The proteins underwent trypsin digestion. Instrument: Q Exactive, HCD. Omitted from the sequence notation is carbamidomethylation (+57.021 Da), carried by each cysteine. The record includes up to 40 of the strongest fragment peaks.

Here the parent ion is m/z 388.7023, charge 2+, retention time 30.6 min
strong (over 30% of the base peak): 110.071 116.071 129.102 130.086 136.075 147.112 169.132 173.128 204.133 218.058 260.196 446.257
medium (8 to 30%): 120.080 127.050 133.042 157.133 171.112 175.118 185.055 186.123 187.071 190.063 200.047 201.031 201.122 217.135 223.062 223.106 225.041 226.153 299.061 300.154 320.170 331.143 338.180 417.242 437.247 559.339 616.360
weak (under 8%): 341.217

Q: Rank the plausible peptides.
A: CGIGELK
Confidence: firm, 98%

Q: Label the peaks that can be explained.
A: y(1)-H2O = 129.102 | y(1)-NH3 = 130.086 | a(1) = 133.042 | y(1) = 147.112 | a(2) = 190.063 | b(2)-H2O = 200.047 | b(2) = 218.058 | y(2) = 260.196 | int(IGE) = 300.154 | b(3) = 331.143 | y(4) = 446.257 | y(5) = 559.339 | y(6) = 616.360

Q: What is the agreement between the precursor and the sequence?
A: Theoretical m/z 388.7022; mass error +0.3 ppm.